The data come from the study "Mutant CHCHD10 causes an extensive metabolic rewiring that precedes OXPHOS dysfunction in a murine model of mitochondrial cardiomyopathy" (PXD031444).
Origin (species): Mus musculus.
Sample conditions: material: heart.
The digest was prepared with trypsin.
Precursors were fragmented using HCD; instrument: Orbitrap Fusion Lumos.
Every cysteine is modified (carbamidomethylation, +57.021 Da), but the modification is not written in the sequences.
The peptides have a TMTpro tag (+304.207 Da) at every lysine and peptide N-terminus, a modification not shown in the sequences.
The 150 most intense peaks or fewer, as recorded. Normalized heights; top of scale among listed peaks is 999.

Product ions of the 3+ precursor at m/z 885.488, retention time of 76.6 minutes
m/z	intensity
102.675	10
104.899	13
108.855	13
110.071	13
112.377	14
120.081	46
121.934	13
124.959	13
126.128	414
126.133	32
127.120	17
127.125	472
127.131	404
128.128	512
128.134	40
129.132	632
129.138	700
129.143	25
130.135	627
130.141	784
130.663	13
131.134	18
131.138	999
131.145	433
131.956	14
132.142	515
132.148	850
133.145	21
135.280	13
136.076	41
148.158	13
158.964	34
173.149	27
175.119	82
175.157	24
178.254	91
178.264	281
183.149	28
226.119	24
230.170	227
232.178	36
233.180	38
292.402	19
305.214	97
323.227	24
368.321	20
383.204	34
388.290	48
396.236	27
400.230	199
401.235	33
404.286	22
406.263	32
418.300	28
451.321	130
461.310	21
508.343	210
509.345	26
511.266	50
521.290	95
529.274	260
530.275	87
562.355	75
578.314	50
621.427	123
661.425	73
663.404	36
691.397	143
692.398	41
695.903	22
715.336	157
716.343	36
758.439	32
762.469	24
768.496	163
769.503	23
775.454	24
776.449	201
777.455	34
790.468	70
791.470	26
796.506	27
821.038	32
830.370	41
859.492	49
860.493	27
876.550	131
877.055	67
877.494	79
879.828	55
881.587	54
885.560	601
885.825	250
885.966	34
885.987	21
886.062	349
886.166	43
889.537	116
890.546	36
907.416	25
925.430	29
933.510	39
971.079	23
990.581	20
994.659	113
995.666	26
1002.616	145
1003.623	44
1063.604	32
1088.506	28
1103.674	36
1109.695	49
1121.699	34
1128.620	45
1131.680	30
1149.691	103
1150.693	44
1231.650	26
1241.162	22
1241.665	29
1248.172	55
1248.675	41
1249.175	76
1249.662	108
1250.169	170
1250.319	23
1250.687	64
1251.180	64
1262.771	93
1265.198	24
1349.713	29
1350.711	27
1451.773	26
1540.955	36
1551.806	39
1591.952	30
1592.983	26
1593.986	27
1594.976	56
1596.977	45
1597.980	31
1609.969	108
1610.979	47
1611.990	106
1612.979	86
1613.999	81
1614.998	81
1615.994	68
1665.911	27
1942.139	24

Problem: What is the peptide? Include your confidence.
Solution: TDGLVSLLTTSKDADEPQR
Match probability: 99%

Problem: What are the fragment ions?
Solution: 131.14 -> reporter ion, 132.15 -> reporter ion, 130.14 -> reporter ion, 129.14 -> reporter ion, 129.13 -> reporter ion, 130.14 -> reporter ion, 132.14 -> reporter ion, 128.13 -> reporter ion, 127.13 -> reporter ion, 131.15 -> reporter ion, 126.13 -> reporter ion, 127.13 -> reporter ion, 529.27 -> y4, 400.23 -> y3, 715.34 -> y6, 691.40 -> b4, 305.21 -> whole tag, 521.29 -> b2, 530.28 -> y4 iso1, 175.12 -> y1, 877.49 -> b6, 790.47 -> b5, 879.83 -> prec-NH3+++, 578.31 -> b3, 511.27 -> y4-H2O, 859.49 -> b6-H2O, 830.37 -> y7, 692.40 -> b4 iso1, 128.13 -> reporter ion, 1551.81 -> y11, 663.40 -> a4, 716.34 -> y6 iso1, 1103.67 -> b8, 383.20 -> y3-NH3, 401.24 -> y3 iso1, 126.13 -> reporter ion, 406.26 -> b1, 1063.60 -> b15++, 1349.71 -> y9, 1350.71 -> y9 iso1, 860.49 -> b6-H2O iso1, 791.47 -> b5 iso1, 1231.65 -> b18-H2O++, 129.14 -> reporter ion, 762.47 -> a5, 133.15 -> reporter ion, 990.58 -> b7, 131.13 -> reporter ion, 127.12 -> reporter ion

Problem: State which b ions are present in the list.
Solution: b1, b2, b3, b4, b5, b6, b7, b8 and b15.